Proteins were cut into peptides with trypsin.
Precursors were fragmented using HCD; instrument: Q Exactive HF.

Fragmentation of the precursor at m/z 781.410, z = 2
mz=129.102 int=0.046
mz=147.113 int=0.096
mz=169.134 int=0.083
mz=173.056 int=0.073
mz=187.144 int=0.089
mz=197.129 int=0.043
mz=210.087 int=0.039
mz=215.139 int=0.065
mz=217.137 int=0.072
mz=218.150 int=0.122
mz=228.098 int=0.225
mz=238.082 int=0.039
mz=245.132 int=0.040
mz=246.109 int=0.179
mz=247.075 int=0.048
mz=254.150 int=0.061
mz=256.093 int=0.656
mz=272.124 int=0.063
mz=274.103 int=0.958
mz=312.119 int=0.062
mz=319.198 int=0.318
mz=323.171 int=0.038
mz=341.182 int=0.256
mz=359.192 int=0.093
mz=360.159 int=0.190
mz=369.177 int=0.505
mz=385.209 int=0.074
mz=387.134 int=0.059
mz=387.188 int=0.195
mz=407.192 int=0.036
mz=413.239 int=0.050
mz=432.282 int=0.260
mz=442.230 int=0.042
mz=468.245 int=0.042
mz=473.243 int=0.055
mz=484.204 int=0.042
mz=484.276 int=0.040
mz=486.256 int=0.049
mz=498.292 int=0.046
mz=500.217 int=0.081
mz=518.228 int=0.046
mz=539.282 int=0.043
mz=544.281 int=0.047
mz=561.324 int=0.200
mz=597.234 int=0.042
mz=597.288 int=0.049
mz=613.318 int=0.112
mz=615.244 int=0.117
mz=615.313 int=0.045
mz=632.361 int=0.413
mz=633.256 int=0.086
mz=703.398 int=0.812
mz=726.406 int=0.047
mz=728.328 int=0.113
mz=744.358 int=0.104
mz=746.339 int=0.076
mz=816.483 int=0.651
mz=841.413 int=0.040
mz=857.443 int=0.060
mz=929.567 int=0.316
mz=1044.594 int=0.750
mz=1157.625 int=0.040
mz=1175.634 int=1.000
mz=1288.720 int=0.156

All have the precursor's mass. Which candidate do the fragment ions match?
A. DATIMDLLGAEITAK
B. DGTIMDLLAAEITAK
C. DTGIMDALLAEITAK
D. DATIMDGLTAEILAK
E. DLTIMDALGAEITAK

The peptide is DGTIMDLLAAEITAK (B). b and y ions matched to peaks: 6 for A, 18 for B, 14 for C, 2 for D and 6 for E.

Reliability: 99%
Fragment matches:
147.113 y1
218.150 y2
319.198 y3
432.282 y4
561.324 y5
632.361 y6
703.398 y7
816.483 y8
929.567 y9
1044.594 y10
1175.634 y11
1288.720 y12
173.056 b2
274.103 b3
387.188 b4
518.228 b5
633.256 b6
746.339 b7
129.102 y1-H2O
1157.625 y11-H2O
256.093 b3-H2O
369.177 b4-H2O
500.217 b5-H2O
615.244 b6-H2O
728.328 b7-H2O
841.413 b8-H2O
246.109 a3
359.192 a4
187.144 internal-TI-CO
197.129 internal-TI-H2O
215.139 internal-TI
217.137 internal-IM-CO
245.132 internal-IM
247.075 internal-MD
272.124 internal-AAE
360.159 internal-IMD
385.209 internal-LAAE
413.239 internal-DLLA
473.243 internal-IMDL